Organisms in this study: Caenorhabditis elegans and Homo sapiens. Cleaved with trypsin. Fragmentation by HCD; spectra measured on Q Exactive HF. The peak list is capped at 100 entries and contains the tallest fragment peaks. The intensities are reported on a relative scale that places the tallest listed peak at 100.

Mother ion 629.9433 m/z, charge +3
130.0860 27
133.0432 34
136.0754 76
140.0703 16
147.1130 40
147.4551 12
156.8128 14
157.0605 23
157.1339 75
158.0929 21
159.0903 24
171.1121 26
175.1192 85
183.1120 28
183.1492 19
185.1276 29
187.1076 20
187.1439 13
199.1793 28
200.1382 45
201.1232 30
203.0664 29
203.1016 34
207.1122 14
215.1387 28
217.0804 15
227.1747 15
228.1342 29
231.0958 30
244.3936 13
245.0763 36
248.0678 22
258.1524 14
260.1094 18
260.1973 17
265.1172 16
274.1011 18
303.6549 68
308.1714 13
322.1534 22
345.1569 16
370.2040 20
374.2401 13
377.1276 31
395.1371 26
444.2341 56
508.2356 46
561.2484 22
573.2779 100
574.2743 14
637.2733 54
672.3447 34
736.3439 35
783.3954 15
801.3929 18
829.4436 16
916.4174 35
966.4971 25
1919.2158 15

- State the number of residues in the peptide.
  Number of residues: 15.

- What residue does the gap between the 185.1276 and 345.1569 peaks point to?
  Spacing 160.0293 -> cysteine (C) with carbamidomethylation, residue mass 160.0306.

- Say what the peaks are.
  imm. C(cam) 133.0432
a_2 157.1339
y_1-NH3 158.0929
imm. W 159.0903
y_1 175.1192
b_2 185.1276
y_2 322.1534
b_3 345.1569
internal C[+57.0215]SF-H2O 377.1276
internal C[+57.0215]SF 395.1371
y_3-CH4SO 444.2341
y_3 508.2356
b_5-H2O 561.2484
y_4-CH4SO 573.2779
y_4 637.2733
y_5-CH4SO 672.3447
y_5 736.3439
y_7-CH4SO 916.4174

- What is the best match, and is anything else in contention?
  ALC[+57.0215]SFVTEDEVEWM[+15.9949]R (confidence 0.99)

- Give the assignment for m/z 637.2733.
  For m/z 637.2733, the assignment is y_4: the last 4 residues (EWMR), charge 1+.

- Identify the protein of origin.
  Small ribosomal subunit protein uS9m (MRPS9, P82933, Homo sapiens), residues 351 to 365.

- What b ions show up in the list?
  b2 and b3.

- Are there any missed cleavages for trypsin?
  No site was missed.